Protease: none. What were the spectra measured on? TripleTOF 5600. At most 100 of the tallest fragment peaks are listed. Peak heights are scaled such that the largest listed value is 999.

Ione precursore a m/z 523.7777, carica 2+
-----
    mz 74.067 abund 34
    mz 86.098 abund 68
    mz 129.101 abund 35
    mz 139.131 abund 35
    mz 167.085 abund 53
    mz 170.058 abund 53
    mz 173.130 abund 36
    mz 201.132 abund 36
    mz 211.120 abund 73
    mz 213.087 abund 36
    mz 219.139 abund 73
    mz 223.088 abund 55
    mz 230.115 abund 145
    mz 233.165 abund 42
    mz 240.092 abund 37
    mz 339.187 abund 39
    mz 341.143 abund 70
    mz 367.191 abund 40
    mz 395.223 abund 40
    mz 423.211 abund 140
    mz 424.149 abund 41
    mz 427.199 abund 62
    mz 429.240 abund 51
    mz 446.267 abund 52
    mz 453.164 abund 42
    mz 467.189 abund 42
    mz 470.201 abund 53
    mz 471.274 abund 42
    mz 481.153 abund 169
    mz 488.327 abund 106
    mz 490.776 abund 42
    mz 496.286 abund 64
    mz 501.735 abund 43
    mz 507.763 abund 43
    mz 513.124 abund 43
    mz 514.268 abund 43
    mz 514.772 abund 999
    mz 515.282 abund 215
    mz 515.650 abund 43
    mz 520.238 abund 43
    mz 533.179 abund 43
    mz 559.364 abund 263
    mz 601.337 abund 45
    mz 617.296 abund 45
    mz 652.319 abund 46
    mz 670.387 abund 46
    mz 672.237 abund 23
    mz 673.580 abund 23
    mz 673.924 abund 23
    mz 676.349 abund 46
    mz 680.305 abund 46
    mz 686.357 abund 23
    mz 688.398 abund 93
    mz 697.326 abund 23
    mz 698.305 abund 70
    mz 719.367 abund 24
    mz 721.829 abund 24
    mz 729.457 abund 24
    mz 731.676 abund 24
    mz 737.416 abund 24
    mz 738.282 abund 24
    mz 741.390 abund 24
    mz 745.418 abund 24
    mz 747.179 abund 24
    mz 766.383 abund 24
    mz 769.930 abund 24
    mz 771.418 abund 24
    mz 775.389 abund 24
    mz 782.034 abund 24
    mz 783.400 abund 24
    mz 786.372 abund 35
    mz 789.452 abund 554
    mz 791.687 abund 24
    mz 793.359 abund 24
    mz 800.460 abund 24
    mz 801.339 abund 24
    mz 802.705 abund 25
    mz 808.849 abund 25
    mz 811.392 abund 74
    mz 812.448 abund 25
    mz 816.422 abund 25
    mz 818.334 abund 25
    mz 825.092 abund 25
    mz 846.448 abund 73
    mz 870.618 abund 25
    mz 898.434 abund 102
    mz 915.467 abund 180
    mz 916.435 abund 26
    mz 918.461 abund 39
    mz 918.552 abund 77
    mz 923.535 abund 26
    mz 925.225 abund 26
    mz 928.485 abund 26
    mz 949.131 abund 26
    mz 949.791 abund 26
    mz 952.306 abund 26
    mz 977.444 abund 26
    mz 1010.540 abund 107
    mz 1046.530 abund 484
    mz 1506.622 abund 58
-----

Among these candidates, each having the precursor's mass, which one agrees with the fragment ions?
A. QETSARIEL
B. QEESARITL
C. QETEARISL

Choose C, QETEARISL.

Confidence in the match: very strong
Fragment annotation:
* 219.139 = y2
* 488.327 = y4
* 559.364 = y5
* 688.398 = y6
* 789.452 = y7
* 395.223 = y7(2+)
* 915.467 = b8
* 670.387 = y6-18
* 341.143 = b3-18
* 470.201 = b4-18
* 697.326 = b6-18
* 698.305 = b6-17
* 811.392 = b7-17
* 898.434 = b8-17
* 230.115 = a2
* 514.772 = p-18(2+)
* 86.098 = imm. L/I